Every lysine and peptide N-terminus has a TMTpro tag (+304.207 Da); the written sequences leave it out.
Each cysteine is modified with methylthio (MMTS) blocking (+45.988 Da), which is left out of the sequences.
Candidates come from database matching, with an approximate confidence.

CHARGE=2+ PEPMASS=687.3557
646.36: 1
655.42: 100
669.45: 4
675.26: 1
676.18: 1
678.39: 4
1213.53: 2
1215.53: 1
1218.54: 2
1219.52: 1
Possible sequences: {"SM[+15.9949]SASSGLSAR": "60%"}
Observed mass: 1372.697 Da
Peak assignments: 669.45 = a4; 678.39 = precursor-H2O²⁺

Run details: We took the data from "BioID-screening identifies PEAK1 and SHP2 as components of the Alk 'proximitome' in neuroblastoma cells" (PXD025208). organism=Homo sapiens. Streptavidin pull-down of biotinylated proteins, on-bead LysC/trypsin digestion, TMTpro 16-plex labelling, high-pH reversed-phase fractionation into 5 fractions; nanoLC C18 on Orbitrap Fusion Lumos, SPS-MS3 reporter quantitation. Recorded for this sample: strain: neuroblastoma cell line expressing inducible ALK-BirA*; material: cells; extract: streptavidin pull-down of biotinylated proteins. The protein sample was treated with trypsin for digestion. Instrument: Orbitrap Fusion Lumos; fragmentation: CID. Expect fragment mass errors of up to 0.5 m/z.